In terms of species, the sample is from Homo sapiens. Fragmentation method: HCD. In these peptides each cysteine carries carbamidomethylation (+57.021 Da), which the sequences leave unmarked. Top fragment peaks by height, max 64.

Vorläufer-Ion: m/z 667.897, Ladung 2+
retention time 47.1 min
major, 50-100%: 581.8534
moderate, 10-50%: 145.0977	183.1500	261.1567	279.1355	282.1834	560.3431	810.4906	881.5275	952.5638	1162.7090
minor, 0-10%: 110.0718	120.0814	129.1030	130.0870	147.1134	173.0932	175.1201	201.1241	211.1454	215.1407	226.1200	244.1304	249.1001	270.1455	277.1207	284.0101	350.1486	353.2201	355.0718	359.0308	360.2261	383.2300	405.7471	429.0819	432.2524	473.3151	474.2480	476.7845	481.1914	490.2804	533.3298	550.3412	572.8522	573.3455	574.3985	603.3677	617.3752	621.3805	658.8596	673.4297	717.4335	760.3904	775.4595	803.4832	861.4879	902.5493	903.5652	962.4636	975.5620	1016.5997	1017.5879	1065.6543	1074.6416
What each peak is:
110.0718  H immonium
129.1030  y1-H2O
130.0870  y1-NH3
145.0977  a2
147.1134  y1
173.0932  b2
183.1500  int. PL-CO
201.1241  int. IS
211.1454  int. PL
244.1304  y2-NH3
261.1567  y2
270.1455  b3
282.1834  int. APL
353.2201  int. APLA
360.2261  y3
383.2300  b4
405.7471  y7++
473.3151  y4
476.7845  y9++
490.2804  int. PLAAH
533.3298  y10++
560.3431  y5
572.8522  y11-H2O++
573.3455  y11-NH3++
581.8534  y11++
603.3677  int. PLAAHI
617.3752  y12++
673.4297  y6
775.4595  b8
810.4906  y7
881.5275  y8
952.5638  y9
975.5620  b10
1065.6543  y10
1074.6416  b11
1162.7090  y11
Shortlist: {"TAPLAAHISLVNK": "99%"}
Mods: none
Theoretical neutral mass: 1333.7718 Da
Protein match: Gamma-tubulin complex component 6 (TUBGCP6, Q96RT7)
Location: 1489-1501
Observed mass: 1333.779 Da